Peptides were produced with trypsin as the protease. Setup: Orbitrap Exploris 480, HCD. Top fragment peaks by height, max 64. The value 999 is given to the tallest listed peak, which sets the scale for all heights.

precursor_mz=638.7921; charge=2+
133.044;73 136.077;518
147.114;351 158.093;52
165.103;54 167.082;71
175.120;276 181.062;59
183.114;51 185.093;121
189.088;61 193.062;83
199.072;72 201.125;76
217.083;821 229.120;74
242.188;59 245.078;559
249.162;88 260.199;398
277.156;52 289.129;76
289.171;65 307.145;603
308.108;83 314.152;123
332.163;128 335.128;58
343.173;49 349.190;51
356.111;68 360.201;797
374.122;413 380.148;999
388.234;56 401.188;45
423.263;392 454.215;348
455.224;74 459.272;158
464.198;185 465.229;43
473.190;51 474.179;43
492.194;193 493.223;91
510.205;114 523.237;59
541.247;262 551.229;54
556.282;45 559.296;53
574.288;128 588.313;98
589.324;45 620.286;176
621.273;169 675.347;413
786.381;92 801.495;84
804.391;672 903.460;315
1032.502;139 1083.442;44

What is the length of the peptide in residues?
Peptide length = 11 residues.

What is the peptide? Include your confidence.
DEEVESEAVNR
Estimated probability: 99%

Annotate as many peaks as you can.
y1 (175.12), y3 (388.23), y4 (459.27), y5 (588.31), y6 (675.35), y7 (804.39), y8 (903.46), y9 (1032.50), b2 (245.08), b3 (374.12), b4 (473.19), y1-NH3 (158.09), y7-H2O (786.38), b3-H2O (356.11), a2 (217.08)

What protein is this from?
dihydropyrimidinase (A0A8R2C6F0), residues 234 to 244 (other genes whose proteins hold it: 3).

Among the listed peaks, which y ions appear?
y1, y3, y4, y5, y6, y7, y8 and y9.